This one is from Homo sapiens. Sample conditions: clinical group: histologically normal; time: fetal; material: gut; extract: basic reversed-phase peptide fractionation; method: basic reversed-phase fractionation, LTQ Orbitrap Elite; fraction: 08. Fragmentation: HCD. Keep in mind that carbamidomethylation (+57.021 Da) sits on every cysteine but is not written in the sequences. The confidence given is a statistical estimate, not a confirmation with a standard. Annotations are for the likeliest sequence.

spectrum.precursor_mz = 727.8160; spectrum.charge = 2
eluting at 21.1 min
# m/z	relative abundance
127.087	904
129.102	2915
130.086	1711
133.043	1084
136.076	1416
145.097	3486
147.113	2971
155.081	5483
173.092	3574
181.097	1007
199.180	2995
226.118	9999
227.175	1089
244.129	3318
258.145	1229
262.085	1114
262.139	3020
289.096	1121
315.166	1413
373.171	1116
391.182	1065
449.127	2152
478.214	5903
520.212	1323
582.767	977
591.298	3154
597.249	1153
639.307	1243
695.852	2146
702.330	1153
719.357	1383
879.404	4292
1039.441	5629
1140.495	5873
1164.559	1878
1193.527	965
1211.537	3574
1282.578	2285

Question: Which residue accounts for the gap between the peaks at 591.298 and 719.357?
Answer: Gap: 128.059 | Match: glutamine (Q) | Residue mass: 128.059

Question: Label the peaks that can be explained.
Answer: y1 +K 147.113, y2 +D 262.139, y3 +E 391.182, y4 +S 478.214, y5 +L 591.298, y6 +Q 719.357, y8^2 +CC 520.212, b2 +AT 173.092, b3 +A 244.129, b4 +A 315.166, y1-H2O 129.102, y1-NH3 130.086, y3-H2O 373.171, y6-NH3 702.330, y10-H2O^2 597.249, b2-H2O 155.081, b3-H2O 226.118, a2 145.097, internal TC 262.085, internal CQ 289.096, internal CCQ 449.127, imm. C(cam) 133.043

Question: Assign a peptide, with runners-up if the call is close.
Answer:
  ATAATCCQLSEDK [0.99]

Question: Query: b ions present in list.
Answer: b2, b3 and b4.

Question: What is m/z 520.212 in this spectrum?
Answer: Peak m/z 520.212 -> y8^2: the last 8 residues (CCQLSEDK), charge 2+.

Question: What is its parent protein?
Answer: Alpha-fetoprotein (AFP, P02771), residues 456 to 468.